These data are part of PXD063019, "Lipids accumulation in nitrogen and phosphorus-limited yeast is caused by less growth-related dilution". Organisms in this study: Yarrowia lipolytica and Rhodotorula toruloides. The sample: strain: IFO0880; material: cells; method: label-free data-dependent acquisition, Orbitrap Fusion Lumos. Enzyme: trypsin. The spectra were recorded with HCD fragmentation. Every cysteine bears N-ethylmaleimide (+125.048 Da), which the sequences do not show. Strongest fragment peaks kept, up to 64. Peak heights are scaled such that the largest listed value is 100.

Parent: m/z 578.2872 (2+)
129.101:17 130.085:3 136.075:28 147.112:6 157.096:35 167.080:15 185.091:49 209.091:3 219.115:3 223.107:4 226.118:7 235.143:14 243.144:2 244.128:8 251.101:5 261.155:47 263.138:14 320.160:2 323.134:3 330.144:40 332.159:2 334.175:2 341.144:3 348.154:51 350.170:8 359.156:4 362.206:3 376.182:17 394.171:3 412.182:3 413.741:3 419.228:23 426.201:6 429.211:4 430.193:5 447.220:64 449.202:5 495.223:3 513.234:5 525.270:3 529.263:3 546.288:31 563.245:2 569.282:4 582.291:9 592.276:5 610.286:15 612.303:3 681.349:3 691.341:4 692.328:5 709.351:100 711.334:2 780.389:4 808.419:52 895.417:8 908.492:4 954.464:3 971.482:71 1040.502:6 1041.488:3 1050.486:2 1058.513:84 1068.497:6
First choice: PSYVYVADNK 99%
Calculated monoisotopic mass: 1154.5608 Da | Precursor error: -0.8 ppm | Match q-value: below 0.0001
Peak annotations:
- 147.112: y1
- 261.155: y2
- 376.182: y3
- 546.288: y5
- 808.419: y7
- 971.482: y8
- 1058.513: y9
- 185.091: b2
- 348.154: b3
- 447.220: b4
- 610.286: b5
- 709.351: b6
- 780.389: b7
- 895.417: b8
- 129.101: y1-H2O
- 130.085: y1-NH3
- 243.144: y2-H2O
- 244.128: y2-NH3
- 359.156: y3-NH3
- 430.193: y4-NH3
- 529.263: y5-NH3
- 692.328: y6-NH3
- 1040.502: y9-H2O
- 1041.488: y9-NH3
- 167.080: b2-H2O
- 330.144: b3-H2O
- 429.211: b4-H2O
- 592.276: b5-H2O
- 691.341: b6-H2O
- 157.096: a2
- 320.160: a3
- 419.228: a4
- 582.291: a5
- 569.282: precursor-H2O^2+
- 223.107: internal SY-CO
- 235.143: internal YV-CO
- 251.101: internal SY
- 263.138: internal YV
- 332.159: internal SYV-H2O
- 334.175: internal YVA
- 350.170: internal SYV
- 362.206: internal VYV
- 426.201: internal YVY
- 449.202: internal YVAD
- 513.234: internal SYVY
- 525.270: internal YVYV
- 136.075: immonium Y